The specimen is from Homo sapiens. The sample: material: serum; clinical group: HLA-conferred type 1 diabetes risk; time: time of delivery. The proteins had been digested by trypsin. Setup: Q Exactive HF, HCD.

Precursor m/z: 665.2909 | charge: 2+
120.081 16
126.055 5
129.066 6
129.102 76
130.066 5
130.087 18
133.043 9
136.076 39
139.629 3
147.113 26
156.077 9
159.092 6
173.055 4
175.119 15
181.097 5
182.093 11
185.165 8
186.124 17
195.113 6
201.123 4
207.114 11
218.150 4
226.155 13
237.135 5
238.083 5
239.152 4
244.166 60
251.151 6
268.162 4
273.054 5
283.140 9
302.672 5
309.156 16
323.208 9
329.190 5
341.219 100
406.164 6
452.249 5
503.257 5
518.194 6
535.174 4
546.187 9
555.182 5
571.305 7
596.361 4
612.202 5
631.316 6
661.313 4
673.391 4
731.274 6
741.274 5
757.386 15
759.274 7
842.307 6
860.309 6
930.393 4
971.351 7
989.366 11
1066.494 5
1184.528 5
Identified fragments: 129.102 -> y1-H2O, 130.087 -> y1-NH3, 147.113 -> y1, 159.092 -> immonium W, 173.055 -> DG internal, 186.124 -> GK internal, 195.113 -> PP internal, 226.155 -> y2-H2O, 244.166 -> y2, 273.054 -> b2, 323.208 -> y3-H2O, 341.219 -> y3, 452.249 -> y4-H2O, 555.182 -> b5-H2O, 571.305 -> y5, 741.274 -> b6-H2O, 757.386 -> y6, 759.274 -> b6, 842.307 -> b7-H2O, 971.351 -> b8-H2O, 989.366 -> b8
Possible sequences:
1. C[Pyro-carbamidomethyl]EDGKWTEPPK - moderate
Neutral mass: 1328.567 Da